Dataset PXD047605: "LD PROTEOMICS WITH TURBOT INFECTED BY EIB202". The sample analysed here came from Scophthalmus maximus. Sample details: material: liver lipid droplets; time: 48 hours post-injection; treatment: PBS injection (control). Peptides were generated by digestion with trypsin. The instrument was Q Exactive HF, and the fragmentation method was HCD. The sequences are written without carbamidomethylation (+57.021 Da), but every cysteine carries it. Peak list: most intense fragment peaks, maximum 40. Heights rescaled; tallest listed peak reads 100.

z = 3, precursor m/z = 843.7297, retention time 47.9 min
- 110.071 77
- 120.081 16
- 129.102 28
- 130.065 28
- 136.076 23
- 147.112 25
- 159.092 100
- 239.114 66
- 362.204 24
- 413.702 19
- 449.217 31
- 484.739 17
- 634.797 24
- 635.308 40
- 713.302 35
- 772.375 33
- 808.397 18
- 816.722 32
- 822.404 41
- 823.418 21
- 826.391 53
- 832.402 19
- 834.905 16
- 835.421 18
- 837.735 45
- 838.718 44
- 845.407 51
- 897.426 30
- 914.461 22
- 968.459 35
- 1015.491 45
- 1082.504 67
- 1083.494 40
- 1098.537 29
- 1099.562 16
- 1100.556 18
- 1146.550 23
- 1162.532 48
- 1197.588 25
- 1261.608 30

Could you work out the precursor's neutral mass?
Taking the proton mass 1.00728 off the m/z and then multiplying by 3 gives 2528.167 Da.

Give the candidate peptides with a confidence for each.
HTCGGSLIAANWVM[Oxidation]TAAHCINTK (prob. 99%)

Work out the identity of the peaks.
y1 147.11 | y3 362.20 | y5 635.31 | y6 772.38 | y8 914.46 | y9 1015.49 | y10 1162.53 | y11 1261.61 | b2 239.11 | b7 713.30 | b8 826.39 | b8(2+) 413.70 | b9 897.43 | b9(2+) 449.22 | b10 968.46 | b10(2+) 484.74 | b11 1082.50 | b12(2+) 634.80 | y1-H2O 129.10 | y10-CH4SO 1098.54 | precursor-CH4SO(3+) 822.40 | precursor-H2O(3+) 837.74 | H immonium 110.07 | W immonium 159.09

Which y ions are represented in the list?
y1, y3, y5, y6, y8, y9, y10 and y11.

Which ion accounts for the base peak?
That's W immonium at m/z 159.092, in other words the immonium ion of tryptophan.